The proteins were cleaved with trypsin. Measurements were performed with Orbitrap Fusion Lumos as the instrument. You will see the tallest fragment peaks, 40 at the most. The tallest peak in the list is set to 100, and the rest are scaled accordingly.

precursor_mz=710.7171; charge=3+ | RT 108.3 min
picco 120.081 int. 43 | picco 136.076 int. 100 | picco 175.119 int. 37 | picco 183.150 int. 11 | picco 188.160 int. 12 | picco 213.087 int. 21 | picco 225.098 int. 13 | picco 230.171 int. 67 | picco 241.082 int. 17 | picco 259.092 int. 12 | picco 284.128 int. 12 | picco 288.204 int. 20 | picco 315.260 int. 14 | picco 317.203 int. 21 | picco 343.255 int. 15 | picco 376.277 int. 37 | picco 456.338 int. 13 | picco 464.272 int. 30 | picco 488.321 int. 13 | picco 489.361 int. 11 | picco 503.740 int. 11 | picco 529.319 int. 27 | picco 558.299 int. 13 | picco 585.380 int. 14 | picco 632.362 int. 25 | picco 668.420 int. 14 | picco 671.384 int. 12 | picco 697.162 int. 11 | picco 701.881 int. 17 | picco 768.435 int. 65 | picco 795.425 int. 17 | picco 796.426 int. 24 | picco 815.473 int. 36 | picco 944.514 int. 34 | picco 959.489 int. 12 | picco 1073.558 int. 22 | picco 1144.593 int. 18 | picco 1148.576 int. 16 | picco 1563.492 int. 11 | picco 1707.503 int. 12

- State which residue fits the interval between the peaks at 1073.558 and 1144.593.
  The spacing comes out at 71.035. That corresponds to alanine (A), residue mass 71.037.

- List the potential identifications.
  #1 [+229.1629]-LLETEEEAAFPLGGATPR (99%)

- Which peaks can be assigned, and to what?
  175.119 [y1], 558.299 [y6], 671.384 [y7], 768.435 [y8], 343.255 [b1], 456.338 [b2], 585.380 [b3], 815.473 [b5], 944.514 [b6], 1073.558 [b7], 1144.593 [b8], 668.420 [b4-H2O], 315.260 [a1], 120.081 [imm. F], 230.171 [whole tag]

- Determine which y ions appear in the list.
  y1, y6, y7 and y8.

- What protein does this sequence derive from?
  Amine oxidase [copper-containing] 3 (Aoc3, O70423), residues 568 to 585.